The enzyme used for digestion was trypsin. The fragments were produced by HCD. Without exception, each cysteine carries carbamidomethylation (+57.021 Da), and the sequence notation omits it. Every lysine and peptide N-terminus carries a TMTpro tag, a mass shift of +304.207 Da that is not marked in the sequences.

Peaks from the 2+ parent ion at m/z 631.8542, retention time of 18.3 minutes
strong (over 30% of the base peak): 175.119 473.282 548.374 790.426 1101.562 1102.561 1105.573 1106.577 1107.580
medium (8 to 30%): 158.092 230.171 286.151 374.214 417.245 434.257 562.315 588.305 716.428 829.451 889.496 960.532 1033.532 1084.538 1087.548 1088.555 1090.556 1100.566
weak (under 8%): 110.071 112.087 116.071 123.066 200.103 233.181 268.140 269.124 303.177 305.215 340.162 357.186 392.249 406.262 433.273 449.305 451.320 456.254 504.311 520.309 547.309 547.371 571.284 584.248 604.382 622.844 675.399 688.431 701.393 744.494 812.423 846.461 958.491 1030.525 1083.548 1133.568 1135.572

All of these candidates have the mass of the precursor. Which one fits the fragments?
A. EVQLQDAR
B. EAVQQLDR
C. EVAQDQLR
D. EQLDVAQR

D, peptide EQLDVAQR. Per candidate, the matched b and y ions number 3 for A, 3 for B, 3 for C and 13 for D.

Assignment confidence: very high, 99%
Ion assignments: 175.119 = y1, 303.177 = y2, 374.214 = y3, 473.282 = y4, 588.305 = y5, 701.393 = y6, 829.451 = y7, 434.257 = b1, 562.315 = b2, 675.399 = b3, 790.426 = b4, 889.496 = b5, 960.532 = b6, 158.092 = y1-NH3, 286.151 = y2-NH3, 357.186 = y3-NH3, 456.254 = y4-NH3, 571.284 = y5-NH3, 812.423 = y7-NH3, 406.262 = a1, 622.844 = prec-H2O++, 112.087 = immonium R-NH3, 305.215 = tag ion